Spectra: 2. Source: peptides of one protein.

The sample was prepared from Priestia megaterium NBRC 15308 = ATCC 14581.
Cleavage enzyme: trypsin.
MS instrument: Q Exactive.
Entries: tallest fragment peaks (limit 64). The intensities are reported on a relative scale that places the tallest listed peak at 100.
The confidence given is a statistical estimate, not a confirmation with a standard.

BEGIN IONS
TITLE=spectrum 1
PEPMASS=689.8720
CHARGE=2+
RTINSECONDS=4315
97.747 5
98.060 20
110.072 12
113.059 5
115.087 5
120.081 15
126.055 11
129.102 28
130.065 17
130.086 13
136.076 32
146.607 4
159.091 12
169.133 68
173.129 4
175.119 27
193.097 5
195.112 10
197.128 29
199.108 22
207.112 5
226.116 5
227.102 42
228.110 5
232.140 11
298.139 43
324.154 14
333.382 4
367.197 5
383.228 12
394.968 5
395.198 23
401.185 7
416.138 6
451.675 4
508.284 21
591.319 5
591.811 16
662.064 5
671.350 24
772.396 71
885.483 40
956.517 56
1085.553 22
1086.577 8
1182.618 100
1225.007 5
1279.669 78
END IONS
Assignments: 175.119 (y1), 232.140 (y2), 395.198 (y3), 508.284 (y4), 671.350 (y5), 772.396 (y6), 885.483 (y7), 956.517 (y8), 1085.553 (y9), 1182.618 (y10), 591.811 (y10++), 1279.669 (y11), 197.128 (b2), 169.133 (a2), 195.112 (int(PP)), 199.108 (int(PE-CO)), 227.102 (int(PE)), 298.139 (int(PEA)), 324.154 (int(PPE)), 136.076 (imm. Y)
Suggested sequence: VPPEAITYLYGR, 99%

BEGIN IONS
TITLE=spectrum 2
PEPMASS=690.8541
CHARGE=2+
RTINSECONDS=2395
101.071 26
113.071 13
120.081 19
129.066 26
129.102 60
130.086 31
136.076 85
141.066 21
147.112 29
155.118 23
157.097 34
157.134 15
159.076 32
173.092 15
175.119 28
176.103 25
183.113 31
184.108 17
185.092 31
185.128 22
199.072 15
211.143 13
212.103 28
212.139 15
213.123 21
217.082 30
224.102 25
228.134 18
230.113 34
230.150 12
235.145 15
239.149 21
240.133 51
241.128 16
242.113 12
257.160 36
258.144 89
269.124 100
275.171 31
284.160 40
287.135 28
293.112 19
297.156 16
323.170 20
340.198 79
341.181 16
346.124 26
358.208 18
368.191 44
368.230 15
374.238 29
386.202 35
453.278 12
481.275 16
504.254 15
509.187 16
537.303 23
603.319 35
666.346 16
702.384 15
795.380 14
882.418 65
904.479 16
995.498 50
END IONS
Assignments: 147.112 (y1), 275.171 (y2), 374.238 (y3), 537.303 (y4), 666.346 (y5), 795.380 (y6), 882.418 (y7), 995.498 (y8), 129.066 (b2), 230.113 (b3), 287.135 (b4), 386.202 (b5), 129.102 (y1-H2O), 130.086 (y1-NH3), 257.160 (y2-H2O), 258.144 (y2-NH3), 212.103 (b3-H2O), 269.124 (b4-H2O), 368.191 (b5-H2O), 481.275 (b6-H2O), 101.071 (a2), 358.208 (a5), 141.066 (int(TG-H2O)), 157.097 (int(GV)), 159.076 (int(TG)), 173.092 (int(AT)), 199.072 (int(SE-H2O)), 217.082 (int(SE)), 228.134 (int(VQ)), 293.112 (int(EY)), 346.124 (int(SEE)), 509.187 (int(SEEY)), 136.076 (imm. Y)
Suggested sequence: GATGVLSEEYVQK, 99%
Probably co-isolated: ALYETTVVNTGGR (2+, m/z 690.86): 175.119 (y1), 185.128 (b2), 504.254 (y5), 603.319 (y6), 702.384 (y7), 904.479 (y9)

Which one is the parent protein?
Putative gamma-glutamylcyclotransferase ykqA (BG04_3491, A0A0B6AIZ2).

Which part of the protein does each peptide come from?
VPPEAITYLYGR (199-210), GATGVLSEEYVQK (260-272).

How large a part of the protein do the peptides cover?
covered=25; length=288 residues; coverage=9%